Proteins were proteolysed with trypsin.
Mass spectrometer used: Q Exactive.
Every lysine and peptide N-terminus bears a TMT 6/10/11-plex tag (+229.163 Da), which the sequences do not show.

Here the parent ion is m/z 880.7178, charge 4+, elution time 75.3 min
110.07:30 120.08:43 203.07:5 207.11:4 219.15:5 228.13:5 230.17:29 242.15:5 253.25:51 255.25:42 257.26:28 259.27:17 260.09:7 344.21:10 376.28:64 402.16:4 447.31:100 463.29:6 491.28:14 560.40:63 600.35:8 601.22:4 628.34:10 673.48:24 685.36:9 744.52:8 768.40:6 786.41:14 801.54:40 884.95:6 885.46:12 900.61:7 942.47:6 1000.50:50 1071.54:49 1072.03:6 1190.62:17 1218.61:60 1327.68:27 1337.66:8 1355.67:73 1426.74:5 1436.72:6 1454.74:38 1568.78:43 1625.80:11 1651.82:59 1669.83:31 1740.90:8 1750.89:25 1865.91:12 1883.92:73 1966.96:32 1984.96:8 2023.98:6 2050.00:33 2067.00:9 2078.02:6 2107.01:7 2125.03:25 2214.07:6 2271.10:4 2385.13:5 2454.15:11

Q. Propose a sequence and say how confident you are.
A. NFHGTVDAFHVNTVDTTGAGDSFVGALLAK - 99%

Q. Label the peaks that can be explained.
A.
y2	447.31
b15	1883.92
b10	1355.67
y1	376.28
y3	560.40
b9	1218.61
b13-18	1651.82
b7	1000.50
b8	1071.54
b12	1568.78
immonium F	120.08
y6	801.54
b11	1454.74
b16-18	1966.96
b13	1669.83
immonium H	110.07
tag ion	230.17
a10	1327.68
b18-18	2125.03
b14-18	1750.89
y4	673.48
a9	1190.62
b5	786.41
b2	491.28
b15-18	1865.91
b1	344.21
b3	628.34
b4	685.36
y5	744.52
b16	1984.96
a3	600.35
b10-18	1337.66
y7	900.61
internal GDS	260.09
b5-18	768.40
b18(2+)	1072.03
b19	2214.07
b11-18	1436.72
b14(2+)	884.95
b15(2+)	942.47
a2	463.29
a11	1426.74
internal VGA	228.13
internal DS	203.07
internal GAL	242.15
b20	2271.10

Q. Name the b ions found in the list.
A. b1, b2, b3, b4, b5, b7, b8, b9, b10, b11, b12, b13, b14, b15, b16, b18, b19 and b20.

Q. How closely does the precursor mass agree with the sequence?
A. The mass error is +6.3 ppm, as the calculated m/z is 880.7123.

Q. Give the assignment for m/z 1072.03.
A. Assignment for m/z 1072.03: b18(2+), i.e. the first 18 residues (NFHGTVDAFHVNTVDTTG), charge 2+.

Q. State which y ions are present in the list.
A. y1, y2, y3, y4, y5, y6 and y7.